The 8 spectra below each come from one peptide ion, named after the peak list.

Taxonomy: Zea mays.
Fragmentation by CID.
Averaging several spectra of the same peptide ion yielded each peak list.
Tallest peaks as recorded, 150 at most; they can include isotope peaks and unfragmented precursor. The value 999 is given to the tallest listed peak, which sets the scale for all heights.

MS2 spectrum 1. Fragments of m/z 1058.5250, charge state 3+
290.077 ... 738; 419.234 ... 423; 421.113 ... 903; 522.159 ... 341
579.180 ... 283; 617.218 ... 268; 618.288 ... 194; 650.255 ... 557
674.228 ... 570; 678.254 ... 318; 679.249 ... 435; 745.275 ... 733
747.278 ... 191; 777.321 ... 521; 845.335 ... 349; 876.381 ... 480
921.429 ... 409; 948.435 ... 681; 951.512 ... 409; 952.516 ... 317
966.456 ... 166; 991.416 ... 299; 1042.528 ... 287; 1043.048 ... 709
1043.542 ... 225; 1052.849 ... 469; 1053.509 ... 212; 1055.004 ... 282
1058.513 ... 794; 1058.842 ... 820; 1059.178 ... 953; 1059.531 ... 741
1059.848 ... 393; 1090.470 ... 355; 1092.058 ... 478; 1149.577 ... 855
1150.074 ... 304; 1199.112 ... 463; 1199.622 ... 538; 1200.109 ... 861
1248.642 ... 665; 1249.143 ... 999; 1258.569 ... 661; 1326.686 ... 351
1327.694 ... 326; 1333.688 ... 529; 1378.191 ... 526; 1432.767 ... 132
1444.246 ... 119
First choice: C[Carbamidomethyl]EMTGVVVDVGDGATHIVPVADGYVIGSSIR
Confidence: 0.90
Modifications: carbamidomethylation on C1
Order not shown by the fragments: C1-E2, G11-I17, P19-D22, G23-R31
Peak annotations:
  1249.143 y25^2 13C
  1059.178 precursor^3 13C2
  421.113 b3
  1200.109 y24^2 13C2
  1149.577 y23^2
  1058.842 precursor^3 13C
  1058.513 precursor^3
  290.077 b2
  1248.642 y25^2
  650.255 a6
  1199.622 y24^2 13C
  1333.688 y13
  777.321 b7
  876.381 b8
  1092.058 y22^2
  1052.849 precursor-NH3^3
  1199.112 y24^2
  951.512 y9
  1090.470 b10
  1326.686 y27^2
  522.159 b4
  678.254 b6
  952.516 y9 13C
  1150.074 y23^2 13C
  991.416 b9
  1042.528 y21^2
  579.180 b5
  1432.767 y14

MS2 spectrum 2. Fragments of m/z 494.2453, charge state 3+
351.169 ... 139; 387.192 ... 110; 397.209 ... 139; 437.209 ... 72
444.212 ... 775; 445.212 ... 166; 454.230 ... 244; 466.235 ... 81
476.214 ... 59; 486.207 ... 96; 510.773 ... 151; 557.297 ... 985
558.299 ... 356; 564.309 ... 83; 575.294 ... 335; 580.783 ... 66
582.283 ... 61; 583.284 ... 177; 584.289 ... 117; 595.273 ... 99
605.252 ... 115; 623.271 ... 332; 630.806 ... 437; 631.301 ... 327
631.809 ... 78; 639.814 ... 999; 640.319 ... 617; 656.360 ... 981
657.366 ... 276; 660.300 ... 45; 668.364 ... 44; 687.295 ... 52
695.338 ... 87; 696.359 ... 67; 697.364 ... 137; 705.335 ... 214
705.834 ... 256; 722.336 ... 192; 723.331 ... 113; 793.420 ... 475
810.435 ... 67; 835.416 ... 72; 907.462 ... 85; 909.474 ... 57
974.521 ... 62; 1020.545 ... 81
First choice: AMEELNHVIGPDR
Confidence: 0.99
Modifications: none
Order not shown by the fragments: P11-R13
Peak annotations:
  639.814 y11^2
  557.297 y5
  656.360 y6
  444.212 y4
  640.319 y11^2 13C
  793.420 y7
  630.806 y11-H2O^2
  558.299 y5 13C
  575.294 y10^2
  631.301 y11-H2O^2 13C
  657.366 y6 13C
  705.834 y12^2 13C
  454.230 y8^2
  705.335 y12^2
  445.212 y4 13C
  510.773 y9^2
  351.169 int(NHV)
  397.209 y7^2
  387.192 y3
  486.207 int(EELN)
  907.462 y8
  1020.545 y9
  631.809 y11-H2O^2 13C2

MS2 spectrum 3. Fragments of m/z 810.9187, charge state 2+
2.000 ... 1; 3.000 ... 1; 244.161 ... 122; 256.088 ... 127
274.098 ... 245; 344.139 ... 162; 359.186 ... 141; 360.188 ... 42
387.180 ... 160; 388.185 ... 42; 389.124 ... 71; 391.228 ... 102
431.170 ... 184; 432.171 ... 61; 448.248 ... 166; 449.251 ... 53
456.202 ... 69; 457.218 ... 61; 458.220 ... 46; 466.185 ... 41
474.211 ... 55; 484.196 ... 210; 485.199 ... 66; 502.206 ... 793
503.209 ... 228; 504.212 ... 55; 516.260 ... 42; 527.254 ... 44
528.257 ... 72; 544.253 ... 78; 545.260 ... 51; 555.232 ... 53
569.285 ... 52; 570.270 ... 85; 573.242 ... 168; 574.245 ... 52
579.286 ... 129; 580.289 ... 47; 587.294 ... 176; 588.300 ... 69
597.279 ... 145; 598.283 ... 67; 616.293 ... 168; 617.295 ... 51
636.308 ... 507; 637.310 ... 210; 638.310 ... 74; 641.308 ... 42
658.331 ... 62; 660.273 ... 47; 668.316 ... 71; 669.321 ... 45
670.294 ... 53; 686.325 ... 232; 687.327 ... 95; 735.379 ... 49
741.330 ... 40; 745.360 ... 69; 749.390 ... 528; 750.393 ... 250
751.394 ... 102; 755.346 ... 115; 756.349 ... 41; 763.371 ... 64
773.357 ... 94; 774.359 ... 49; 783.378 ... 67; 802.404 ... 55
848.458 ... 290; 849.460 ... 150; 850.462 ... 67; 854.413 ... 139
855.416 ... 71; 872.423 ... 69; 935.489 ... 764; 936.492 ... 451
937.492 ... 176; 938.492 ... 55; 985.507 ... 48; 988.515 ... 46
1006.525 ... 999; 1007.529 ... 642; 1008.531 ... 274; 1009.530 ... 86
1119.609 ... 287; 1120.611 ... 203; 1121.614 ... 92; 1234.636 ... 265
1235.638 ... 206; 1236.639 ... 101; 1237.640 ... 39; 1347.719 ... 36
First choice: ASDLDIASVLGMGFPK
Confidence: 0.99
Modifications: none
Order not shown by the fragments: A1-D3, P15-K16
Peak annotations:
  1006.525 y10
  502.206 b5
  935.489 y9
  1007.529 y10 13C
  749.390 y7
  636.308 y6
  936.492 y9 13C
  848.458 y8
  1119.609 y11
  1008.531 y10 13C2
  1234.636 y12
  750.393 y7 13C
  274.098 b3
  686.325 b7
  503.209 b5 13C
  484.196 b5-H2O
  637.310 y6 13C
  1235.638 y12 13C
  1120.611 y11 13C
  431.170 int(SDLD)
  937.492 y9 13C2
  448.248 y4
  344.139 int(DLD)
  387.180 b4
  849.460 y8 13C
  597.279 b6-H2O
  359.186 a4
  854.413 b9-H2O
  579.286 y5
  256.088 b3-H2O
  244.161 y2
  755.346 b8-H2O
  391.228 y3
  751.394 y7 13C2
  1236.639 y12 13C2
  687.327 b7 13C
  773.357 b8
  1121.614 y11 13C2
  1009.530 y10 13C3
  638.310 y6 13C2
  668.316 b7-H2O
  855.416 b9-H2O 13C
  745.360 a8
  872.423 b9
  850.462 y8 13C2
  598.283 b6-H2O 13C
  485.199 b5-H2O 13C
  658.331 a7
  457.218 int(DLDI)
  432.171 int(SDLD) 13C
  474.211 a5
  504.212 b5 13C2
  938.492 y9 13C3
  449.251 y4 13C
  774.359 b8 13C
  985.507 b10
  580.289 y5 13C
  988.515 y10-H2O
  669.321 b7-H2O 13C
  388.185 b4 13C
  360.188 a4 13C
  756.349 b8-H2O 13C
  1237.640 y12 13C3
  1347.719 y13

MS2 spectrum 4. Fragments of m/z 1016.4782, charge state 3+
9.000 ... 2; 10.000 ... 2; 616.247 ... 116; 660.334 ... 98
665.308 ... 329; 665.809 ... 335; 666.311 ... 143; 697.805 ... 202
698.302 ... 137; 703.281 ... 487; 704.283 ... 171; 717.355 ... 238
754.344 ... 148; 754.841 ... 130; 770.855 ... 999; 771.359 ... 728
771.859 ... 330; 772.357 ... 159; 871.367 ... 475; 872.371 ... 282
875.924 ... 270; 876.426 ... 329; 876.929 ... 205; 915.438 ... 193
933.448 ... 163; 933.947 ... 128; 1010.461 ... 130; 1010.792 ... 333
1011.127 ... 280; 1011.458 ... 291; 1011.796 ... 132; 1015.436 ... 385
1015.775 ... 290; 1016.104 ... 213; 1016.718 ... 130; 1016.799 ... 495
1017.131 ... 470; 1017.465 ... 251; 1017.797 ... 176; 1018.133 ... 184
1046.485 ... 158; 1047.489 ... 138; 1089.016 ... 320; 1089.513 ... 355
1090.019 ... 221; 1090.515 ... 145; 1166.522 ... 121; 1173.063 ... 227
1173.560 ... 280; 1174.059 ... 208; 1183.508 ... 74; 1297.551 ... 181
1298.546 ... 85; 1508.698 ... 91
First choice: ASDPTSGSPAPNTNPLPNPWGSNAGSAQGAAR
Confidence: 0.90
Modifications: none
Order not shown by the fragments: A1-G7, P9-A10, P11-T13, P15-L16, P17-N18, P19-W20, G21-A24, S26-R32
Peak annotations:
  770.855 y16^2
  771.359 y16^2 13C
  703.281 b8
  871.367 b10
  1089.513 y22^2 13C
  665.809 y14^2 13C
  1010.792 precursor-NH3^3
  771.859 y16^2 13C2
  876.426 y18^2 13C
  665.308 y14^2
  1089.016 y22^2
  1011.458 precursor-NH3^3 13C2
  872.371 b10 13C
  1011.127 precursor-NH3^3 13C
  1173.560 y24^2 13C
  875.924 y18^2
  717.355 y8
  1173.063 y24^2
  1090.019 y22^2 13C2
  1174.059 y24^2 13C2
  876.929 y18^2 13C2
  1297.551 b14
  704.283 b8 13C
  772.357 y16^2 13C3
  1046.485 y12
  1090.515 y22^2 13C3
  666.311 y14^2 13C2
  1047.489 y12 13C
  1011.796 precursor-NH3^3 13C3
  1010.461 precursor-H2O^3
  616.247 b7
  660.334 y7
  1298.546 b14 13C
  1183.508 b13

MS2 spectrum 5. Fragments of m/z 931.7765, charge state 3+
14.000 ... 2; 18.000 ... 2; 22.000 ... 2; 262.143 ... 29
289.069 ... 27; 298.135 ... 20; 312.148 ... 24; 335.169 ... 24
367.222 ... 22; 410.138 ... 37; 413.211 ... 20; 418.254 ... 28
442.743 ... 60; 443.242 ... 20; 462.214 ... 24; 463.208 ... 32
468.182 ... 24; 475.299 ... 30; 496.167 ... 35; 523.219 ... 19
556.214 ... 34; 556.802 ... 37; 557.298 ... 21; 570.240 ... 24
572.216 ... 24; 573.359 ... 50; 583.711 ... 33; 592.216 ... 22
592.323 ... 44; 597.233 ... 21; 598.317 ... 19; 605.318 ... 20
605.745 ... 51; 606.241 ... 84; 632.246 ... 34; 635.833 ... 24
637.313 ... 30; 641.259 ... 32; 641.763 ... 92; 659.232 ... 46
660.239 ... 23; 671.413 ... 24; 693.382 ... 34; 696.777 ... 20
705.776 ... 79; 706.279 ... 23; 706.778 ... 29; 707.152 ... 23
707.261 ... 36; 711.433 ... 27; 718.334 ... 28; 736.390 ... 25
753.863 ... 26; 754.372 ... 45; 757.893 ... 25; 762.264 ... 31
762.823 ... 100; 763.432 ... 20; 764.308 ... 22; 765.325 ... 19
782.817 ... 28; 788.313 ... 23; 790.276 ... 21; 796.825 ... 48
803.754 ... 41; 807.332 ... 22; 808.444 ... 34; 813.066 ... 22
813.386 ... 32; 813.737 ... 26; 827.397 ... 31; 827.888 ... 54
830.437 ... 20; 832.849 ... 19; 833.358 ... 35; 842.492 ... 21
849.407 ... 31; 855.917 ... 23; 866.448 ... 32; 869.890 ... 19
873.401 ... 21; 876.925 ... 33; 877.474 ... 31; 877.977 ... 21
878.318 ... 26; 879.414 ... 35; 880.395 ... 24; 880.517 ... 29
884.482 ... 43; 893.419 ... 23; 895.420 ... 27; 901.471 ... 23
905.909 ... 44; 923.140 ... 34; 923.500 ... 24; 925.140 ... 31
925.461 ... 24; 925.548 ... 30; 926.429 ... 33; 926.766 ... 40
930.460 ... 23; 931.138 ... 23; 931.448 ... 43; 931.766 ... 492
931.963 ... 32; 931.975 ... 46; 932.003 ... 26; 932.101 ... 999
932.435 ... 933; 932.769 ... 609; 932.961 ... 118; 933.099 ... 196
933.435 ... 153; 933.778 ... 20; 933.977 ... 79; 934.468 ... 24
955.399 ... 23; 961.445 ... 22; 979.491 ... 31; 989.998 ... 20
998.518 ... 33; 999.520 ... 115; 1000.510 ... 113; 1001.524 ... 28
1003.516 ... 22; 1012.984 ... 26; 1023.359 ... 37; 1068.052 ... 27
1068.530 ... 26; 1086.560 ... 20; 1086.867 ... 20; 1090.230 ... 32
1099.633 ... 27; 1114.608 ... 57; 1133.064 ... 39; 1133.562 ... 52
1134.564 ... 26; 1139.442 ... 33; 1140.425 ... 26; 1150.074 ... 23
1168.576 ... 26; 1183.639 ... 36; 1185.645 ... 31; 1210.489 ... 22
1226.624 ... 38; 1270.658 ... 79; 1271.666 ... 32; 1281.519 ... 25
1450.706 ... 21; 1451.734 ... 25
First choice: DNEHYMSYVAAELSAIDSSHVLVSR
Confidence: 0.99
Modifications: none
Order not shown by the fragments: N2-H4, S7-Y8, S18-H20, V21-V23, S24-R25
Peak annotations:
  931.766 precursor^3
  999.520 y9
  1000.510 y9 13C
  1270.658 y12
  705.776 b12^2
  442.743 y8^2
  605.745 b10^2
  573.359 y5
  796.825 b14-H2O^2
  659.232 b5
  592.323 y11^2
  884.482 y8
  1023.359 b8-NH3
  556.802 y10^2
  1183.639 y11
  833.358 b15-NH3^2 13C
  496.167 b4
  632.246 b11-H2O^2
  693.382 y6-NH3
  1139.442 b9
  641.259 b11^2
  1271.666 y12 13C
  866.448 y8-H2O
  877.474 y17^2
  706.778 b12^2 13C2
  262.143 y2
  1001.524 y9 13C2
  1068.052 y20^2
  1281.519 b11
  468.182 a4
  570.240 b9^2
  635.833 y12^2
  660.239 b5 13C
  706.279 b12^2 13C
  955.399 b17^2
  893.419 y24^3
  1210.489 b10
  597.233 b10-NH3^2
  877.977 y17^2 13C
  557.298 y10^2 13C
  790.276 b6
  696.777 b12-H2O^2
  443.242 y8^2 13C
  832.849 b15-NH3^2

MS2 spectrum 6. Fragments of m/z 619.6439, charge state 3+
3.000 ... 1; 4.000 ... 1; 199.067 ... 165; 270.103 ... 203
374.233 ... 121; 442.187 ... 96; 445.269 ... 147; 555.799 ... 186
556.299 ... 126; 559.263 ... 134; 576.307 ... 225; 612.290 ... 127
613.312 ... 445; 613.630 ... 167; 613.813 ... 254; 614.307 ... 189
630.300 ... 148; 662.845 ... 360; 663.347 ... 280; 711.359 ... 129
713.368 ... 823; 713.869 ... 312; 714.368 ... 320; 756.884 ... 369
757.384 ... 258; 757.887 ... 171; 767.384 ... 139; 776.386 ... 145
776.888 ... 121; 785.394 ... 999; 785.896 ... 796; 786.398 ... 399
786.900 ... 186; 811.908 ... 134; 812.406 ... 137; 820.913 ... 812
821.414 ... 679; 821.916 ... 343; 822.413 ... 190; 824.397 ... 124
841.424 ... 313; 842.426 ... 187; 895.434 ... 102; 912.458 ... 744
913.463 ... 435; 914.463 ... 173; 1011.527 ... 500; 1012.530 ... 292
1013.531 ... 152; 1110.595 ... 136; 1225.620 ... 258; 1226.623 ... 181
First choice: DTAGSTVDVVAQHMANLK
Confidence: 0.99
Modifications: none
Order not shown by the fragments: D1-T2, S5-T6, N16-K18
Peak annotations:
  785.394 y15^2
  713.368 y6
  820.913 y16^2
  785.896 y15^2 13C
  912.458 y8
  821.414 y16^2 13C
  1011.527 y9
  613.312 y11^2
  913.463 y8 13C
  786.398 y15^2 13C2
  756.884 y14^2
  662.845 y12^2
  821.916 y16^2 13C2
  714.368 y6 13C
  841.424 y7
  1012.530 y9 13C
  663.347 y12^2 13C
  1225.620 y11
  757.384 y14^2 13C
  613.813 y11^2 13C
  576.307 y5
  270.103 b3-H2O
  822.413 y16^2 13C3
  614.307 y11^2 13C2
  842.426 y7 13C
  786.900 y15^2 13C3
  555.799 y10^2
  1226.623 y11 13C
  914.463 y8 13C2
  757.887 y14^2 13C2
  613.630 precursor-H2O^3
  199.067 b2-H2O
  1013.531 y9 13C2
  445.269 y4
  776.386 y15-H2O^2
  812.406 y16-H2O^2 13C
  1110.595 y10
  811.908 y16-H2O^2
  556.299 y10^2 13C
  824.397 y7-NH3
  374.233 y3
  776.888 y15-H2O^2 13C
  895.434 y8-NH3

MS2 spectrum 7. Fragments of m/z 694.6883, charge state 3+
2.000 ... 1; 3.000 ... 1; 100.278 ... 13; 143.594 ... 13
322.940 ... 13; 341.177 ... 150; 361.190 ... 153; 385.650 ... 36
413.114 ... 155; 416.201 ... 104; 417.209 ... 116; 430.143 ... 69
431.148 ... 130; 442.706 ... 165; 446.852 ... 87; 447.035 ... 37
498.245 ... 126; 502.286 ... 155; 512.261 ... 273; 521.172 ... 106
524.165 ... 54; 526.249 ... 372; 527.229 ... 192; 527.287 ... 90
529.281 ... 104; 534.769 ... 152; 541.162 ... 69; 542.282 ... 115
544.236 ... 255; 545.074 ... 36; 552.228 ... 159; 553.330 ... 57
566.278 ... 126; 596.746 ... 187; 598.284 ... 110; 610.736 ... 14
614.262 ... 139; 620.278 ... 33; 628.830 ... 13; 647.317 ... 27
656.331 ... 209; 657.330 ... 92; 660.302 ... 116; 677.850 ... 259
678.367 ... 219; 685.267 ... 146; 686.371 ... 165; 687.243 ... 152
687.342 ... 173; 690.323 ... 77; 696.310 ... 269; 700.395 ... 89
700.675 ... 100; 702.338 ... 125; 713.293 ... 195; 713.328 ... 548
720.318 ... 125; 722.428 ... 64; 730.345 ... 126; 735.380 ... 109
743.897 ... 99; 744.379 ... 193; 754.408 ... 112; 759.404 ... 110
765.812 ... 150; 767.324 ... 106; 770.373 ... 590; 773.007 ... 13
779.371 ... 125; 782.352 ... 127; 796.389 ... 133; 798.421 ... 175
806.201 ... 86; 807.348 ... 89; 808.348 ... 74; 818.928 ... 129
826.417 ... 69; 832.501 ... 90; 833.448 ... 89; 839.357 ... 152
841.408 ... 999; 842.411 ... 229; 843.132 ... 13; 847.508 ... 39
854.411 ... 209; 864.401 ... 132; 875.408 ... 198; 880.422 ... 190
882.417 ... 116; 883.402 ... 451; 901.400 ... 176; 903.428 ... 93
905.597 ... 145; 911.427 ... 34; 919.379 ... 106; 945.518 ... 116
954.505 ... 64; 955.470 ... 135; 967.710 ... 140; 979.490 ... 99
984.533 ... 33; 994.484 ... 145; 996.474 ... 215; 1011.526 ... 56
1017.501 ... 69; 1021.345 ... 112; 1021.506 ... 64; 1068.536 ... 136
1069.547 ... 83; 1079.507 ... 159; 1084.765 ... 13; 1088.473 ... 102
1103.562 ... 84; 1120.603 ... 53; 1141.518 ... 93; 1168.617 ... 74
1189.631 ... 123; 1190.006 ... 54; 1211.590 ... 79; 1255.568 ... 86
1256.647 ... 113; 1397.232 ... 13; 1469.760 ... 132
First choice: ANEDLAVTSLNLANNFFTK
Confidence: 0.99
Modifications: none
Order not shown by the fragments: A1-D4, L5-A6, T8-S9, F16-K19
Peak annotations:
  841.408 y7
  770.373 y6
  713.328 b7
  883.402 b9-H2O
  526.249 y9-NH3^2
  696.310 b7-NH3
  842.411 y7 13C
  996.474 b10-H2O
  656.331 y5
  901.400 b9
  413.114 b4-NH3
  534.769 y9^2
  614.262 b6
  1068.536 y9
  796.389 b8-H2O
  542.282 y4
  416.201 int(TSLN)
  657.330 y5 13C
  1069.547 y9 13C
  430.143 b4
  954.505 y8

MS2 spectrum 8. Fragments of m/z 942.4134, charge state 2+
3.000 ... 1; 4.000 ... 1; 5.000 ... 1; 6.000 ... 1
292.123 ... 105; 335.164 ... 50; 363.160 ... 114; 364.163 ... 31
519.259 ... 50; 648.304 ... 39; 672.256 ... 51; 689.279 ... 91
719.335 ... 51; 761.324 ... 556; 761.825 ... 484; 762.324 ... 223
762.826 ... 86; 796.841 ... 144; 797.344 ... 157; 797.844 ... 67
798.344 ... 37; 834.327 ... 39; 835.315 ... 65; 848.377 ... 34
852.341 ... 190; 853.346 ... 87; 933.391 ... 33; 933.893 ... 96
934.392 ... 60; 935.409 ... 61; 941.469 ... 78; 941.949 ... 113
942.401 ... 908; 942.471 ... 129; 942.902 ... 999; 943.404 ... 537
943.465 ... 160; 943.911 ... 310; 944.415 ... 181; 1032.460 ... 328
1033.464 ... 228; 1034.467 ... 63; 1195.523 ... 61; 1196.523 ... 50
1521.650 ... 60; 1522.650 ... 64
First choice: AGYAPNDYPSEAEWSAR
Confidence: 0.99
Modifications: none
Order not shown by the fragments: A1-Y3, P5-D7, W14-R17
Peak annotations:
  942.902 precursor^2 13C
  942.401 precursor^2
  761.324 y13^2
  943.404 precursor^2 13C2
  761.825 y13^2 13C
  1032.460 y9
  943.911 precursor^2 13C3
  1033.464 y9 13C
  762.324 y13^2 13C2
  852.341 b8
  797.344 y14^2 13C
  796.841 y14^2
  363.160 b4
  292.123 b3
  933.893 precursor-NH3^2
  689.279 b7
  853.346 b8 13C
  762.826 y13^2 13C3
  797.844 y14^2 13C2
  835.315 b8-NH3
  1522.650 y13 13C
  1034.467 y9 13C2
  1195.523 y10
  935.409 y8
  1521.650 y13
  934.392 precursor-NH3^2 13C
  672.256 b7-NH3
  719.335 y6
  335.164 a4
  1196.523 y10 13C
  519.259 y4
  648.304 y5
  834.327 b8-H2O
  798.344 y14^2 13C3
  848.377 y7
  933.391 precursor-H2O^2
  364.163 b4 13C